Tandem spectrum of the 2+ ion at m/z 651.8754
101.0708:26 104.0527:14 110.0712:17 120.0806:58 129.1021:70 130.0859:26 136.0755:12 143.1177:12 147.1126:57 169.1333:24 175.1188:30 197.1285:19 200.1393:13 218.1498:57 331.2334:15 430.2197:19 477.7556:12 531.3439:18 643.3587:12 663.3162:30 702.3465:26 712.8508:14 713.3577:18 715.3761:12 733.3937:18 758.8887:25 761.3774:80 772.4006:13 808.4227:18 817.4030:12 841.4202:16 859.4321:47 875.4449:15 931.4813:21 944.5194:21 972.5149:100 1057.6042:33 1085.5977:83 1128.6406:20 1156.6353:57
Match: (+26.02)-LAERFESLLAK
Assignment confidence: favoured, 80%
Peaks accounted for:
- 972.51: b8
- 1085.60: b9
- 129.10: y1-18
- 120.08: immonium F
- 218.15: y2
- 1156.64: b10
- 147.11: y1
- 859.43: b7
- 1057.60: a9
- 130.09: y1-17
- 944.52: a8
- 1128.64: a10
- 430.22: b7(2+)
- 841.42: b7-18
- 331.23: y3
- 772.40: b6
- 200.14: y2-18
- 477.76: b8-18(2+)
- 643.36: b5

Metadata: Species sampled: Akkermansia muciniphila ATCC BAA-835. Experimental condition: strain: MucT (ATCC BAA-835); material: cells; medium: basal medium; treatment: vehicle control; time: 21 h. Proteins were digested with trypsin. Acquisition details: instrument Orbitrap Exploris 480, fragmentation HCD.